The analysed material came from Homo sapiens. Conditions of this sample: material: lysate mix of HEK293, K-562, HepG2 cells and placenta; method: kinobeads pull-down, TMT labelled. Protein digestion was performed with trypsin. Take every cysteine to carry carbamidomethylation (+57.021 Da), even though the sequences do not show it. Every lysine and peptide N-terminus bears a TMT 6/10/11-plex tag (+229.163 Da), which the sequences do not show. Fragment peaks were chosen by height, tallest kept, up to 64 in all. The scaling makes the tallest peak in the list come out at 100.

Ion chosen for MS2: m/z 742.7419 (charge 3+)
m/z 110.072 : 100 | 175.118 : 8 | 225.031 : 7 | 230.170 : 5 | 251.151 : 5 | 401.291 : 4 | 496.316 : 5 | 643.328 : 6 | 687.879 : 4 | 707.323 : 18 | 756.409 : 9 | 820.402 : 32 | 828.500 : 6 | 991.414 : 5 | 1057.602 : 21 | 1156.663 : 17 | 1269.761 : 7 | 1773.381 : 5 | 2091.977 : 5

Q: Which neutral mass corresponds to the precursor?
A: Neutral mass = 3 × (m/z − 1.00728) = 2225.204 Da.

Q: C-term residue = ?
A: Arginine (R)

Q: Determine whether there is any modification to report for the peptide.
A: Affirmative: oxidation on M2.

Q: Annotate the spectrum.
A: 175.118 y1; 401.291 y3; 828.500 y7; 1057.602 y9; 1156.663 y10; 1269.761 y11; 707.323 b4; 820.402 b5; 643.328 b4-CH4SO; 756.409 b5-CH4SO; 251.151 internal LH; 110.072 imm H; 230.170 whole tag

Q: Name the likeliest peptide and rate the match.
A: EM[Oxidation]SNLHLVTQVQAELLR
Posterior probability: 0.99

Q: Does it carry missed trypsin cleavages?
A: No missed sites.

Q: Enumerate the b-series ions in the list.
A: b4 and b5.

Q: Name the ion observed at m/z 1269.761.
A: You are looking at y11 at m/z 1269.761, which corresponds to the last 11 residues (LVTQVQAELLR), charge 1+.